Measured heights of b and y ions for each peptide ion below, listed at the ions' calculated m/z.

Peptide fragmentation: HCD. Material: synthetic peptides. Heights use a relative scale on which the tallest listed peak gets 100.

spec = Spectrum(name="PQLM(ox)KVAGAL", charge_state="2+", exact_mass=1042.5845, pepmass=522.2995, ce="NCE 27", ions={132.102: (80, "y1"), 203.139: (20, "y2"), 226.119: (100, "b2"), 339.203: (20, "b3"), 421.234: (10, "b8 2+"), 456.752: (50, "b9 2+"), 473.773: (10, "y9 2+"), 486.238: (20, "b4"), 558.361: (10, "y6"), 705.396: (30, "y7"), 713.401: (30, "b6"), 784.439: (20, "b7"), 818.480: (100, "y8"), 841.460: (10, "b8"), 912.497: (50, "b9"), 946.539: (20, "y9")})

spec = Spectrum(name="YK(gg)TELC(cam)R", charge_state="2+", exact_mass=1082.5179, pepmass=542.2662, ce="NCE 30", ions={175.119: (4, "y1"), 335.150: (6, "y2"), 406.208: (13, "b2"), 448.234: (9, "y3"), 460.735: (19, "y6 2+"), 507.256: (4, "b3"), 577.276: (14, "y4"), 678.324: (100, "y5"), 749.383: (1, "b5"), 920.462: (9, "y6")})

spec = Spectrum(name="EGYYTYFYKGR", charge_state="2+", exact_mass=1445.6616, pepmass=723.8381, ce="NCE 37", ions={175.119: (29, "y1"), 187.071: (39, "b2"), 232.140: (32, "y2"), 335.687: (7, "y5 2+"), 350.135: (28, "b3"), 360.235: (29, "y3"), 417.219: (8, "y6 2+"), 467.743: (4, "y7 2+"), 513.198: (2, "b4"), 523.299: (56, "y4"), 549.274: (4, "y8 2+"), 659.317: (56, "y10 2+"), 670.367: (86, "y5"), 833.430: (87, "y6"), 934.478: (100, "y7"), 1097.542: (46, "y8"), 1260.605: (4, "y9"), 1317.626: (2, "y10")})

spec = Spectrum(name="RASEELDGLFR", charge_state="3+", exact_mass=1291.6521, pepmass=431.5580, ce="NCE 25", ions={175.119: (5, "y1"), 228.146: (3, "b2"), 287.135: (2, "b5 2+"), 304.164: (3, "y5 2+"), 315.178: (4, "b3"), 322.187: (25, "y2"), 360.706: (2, "y6 2+"), 435.271: (7, "y3"), 444.220: (25, "b4"), 492.293: (46, "y4"), 573.263: (100, "b5"), 607.320: (68, "y5"), 686.347: (12, "b6"), 720.404: (7, "y6"), 801.374: (2, "b7"), 858.395: (5, "b8")})

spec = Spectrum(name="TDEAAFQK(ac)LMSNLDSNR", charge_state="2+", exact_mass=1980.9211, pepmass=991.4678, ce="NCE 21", ions={346.124: (8, "b3"), 376.194: (16, "y3"), 417.162: (9, "b4"), 488.199: (14, "b5"), 491.221: (30, "y4"), 604.305: (15, "y5"), 635.267: (14, "b6"), 718.348: (30, "y6"), 805.380: (100, "y7"), 933.431: (48, "b8"), 936.420: (66, "y8"), 1046.515: (37, "b9"), 1049.504: (61, "y9"), 1177.556: (14, "b10"), 1219.610: (40, "y10"), 1264.588: (10, "b11"), 1491.715: (12, "b13"), 1494.737: (29, "y12")})

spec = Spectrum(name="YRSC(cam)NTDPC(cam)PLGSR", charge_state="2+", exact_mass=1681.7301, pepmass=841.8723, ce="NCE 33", ions={175.119: (4, "y1"), 262.151: (1, "y2"), 319.172: (2, "y3"), 320.172: (2, "b2"), 529.309: (4, "y5"), 626.248: (1, "b10 2+"), 786.393: (100, "y7"), 897.352: (86, "b7"), 901.420: (2, "y8"), 994.405: (1, "b8"), 1002.467: (1, "y9"), 1154.435: (4, "b9"), 1363.573: (4, "y12"), 1364.572: (3, "b11")})

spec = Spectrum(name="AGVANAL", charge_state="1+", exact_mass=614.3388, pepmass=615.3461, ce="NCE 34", ions={129.066: (5, "b2"), 132.102: (2, "y1"), 203.139: (28, "y2"), 228.134: (100, "b3"), 299.171: (67, "b4"), 317.182: (46, "y3"), 388.219: (21, "y4"), 413.214: (56, "b5"), 484.251: (88, "b6"), 487.287: (5, "y5")})

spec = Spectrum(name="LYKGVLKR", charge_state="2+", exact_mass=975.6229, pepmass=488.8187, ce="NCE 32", ions={175.119: (26, "y1"), 277.155: (7, "b2"), 286.698: (1, "y5 2+"), 303.214: (5, "y2"), 350.745: (45, "y6 2+"), 416.298: (9, "y3"), 432.277: (35, "y7 2+"), 462.271: (3, "b4"), 515.366: (9, "y4"), 561.340: (3, "b5"), 572.388: (100, "y5"), 700.483: (81, "y6"), 863.546: (17, "y7")})

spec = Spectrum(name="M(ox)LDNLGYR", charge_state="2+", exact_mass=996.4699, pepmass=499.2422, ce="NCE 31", ions={175.119: (20, "y1"), 261.127: (54, "b2"), 338.182: (7, "y2"), 376.154: (6, "b3"), 395.204: (35, "y3"), 490.197: (2, "b4"), 508.288: (13, "y4"), 603.281: (3, "b5"), 622.331: (33, "y5"), 737.358: (100, "y6"), 850.442: (17, "y7")})

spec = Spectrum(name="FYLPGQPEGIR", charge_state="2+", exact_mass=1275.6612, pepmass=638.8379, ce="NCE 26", ions={175.119: (1, "y1"), 311.139: (88, "b2"), 345.224: (2, "y3"), 424.223: (14, "b3"), 427.230: (67, "y8 2+"), 483.772: (37, "y9 2+"), 571.320: (16, "y5"), 699.378: (1, "y6"), 706.356: (2, "b6"), 756.400: (6, "y7"), 853.453: (100, "y8"), 966.537: (10, "y9")})

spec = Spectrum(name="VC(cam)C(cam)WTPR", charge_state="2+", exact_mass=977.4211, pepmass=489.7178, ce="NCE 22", ions={175.119: (1, "y1"), 260.106: (46, "b2"), 272.172: (16, "y2"), 360.168: (5, "y5 2+"), 373.219: (13, "y3"), 420.137: (11, "b3"), 440.184: (64, "y6 2+"), 559.299: (23, "y4"), 606.216: (2, "b4"), 707.264: (2, "b5"), 719.329: (100, "y5"), 879.360: (17, "y6")})

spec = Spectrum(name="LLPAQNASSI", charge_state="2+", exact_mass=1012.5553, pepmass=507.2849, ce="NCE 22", ions={132.102: (100, "y1"), 219.134: (80, "y2"), 227.175: (67, "b2"), 306.166: (20, "y3"), 491.246: (13, "y5"), 523.324: (13, "b5"), 637.367: (13, "b6"), 708.404: (20, "b7"), 787.394: (67, "y8"), 795.436: (27, "b8"), 882.468: (87, "b9")})

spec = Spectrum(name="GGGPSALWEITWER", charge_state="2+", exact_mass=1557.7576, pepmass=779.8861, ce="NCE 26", ions={172.072: (1, "b3"), 175.119: (8, "y1"), 269.124: (3, "b4"), 304.162: (12, "y2"), 356.156: (8, "b5"), 427.194: (27, "b6"), 490.241: (14, "y3"), 540.278: (27, "b7"), 591.289: (31, "y4"), 694.354: (29, "y11 2+"), 704.373: (21, "y5"), 722.865: (13, "y12 2+"), 726.357: (12, "b8"), 751.375: (1, "y13 2+"), 833.415: (41, "y6"), 855.400: (6, "b9"), 968.484: (7, "b10"), 1019.495: (100, "y7"), 1069.531: (3, "b11"), 1132.579: (64, "y8"), 1203.616: (18, "y9"), 1290.648: (8, "y10")})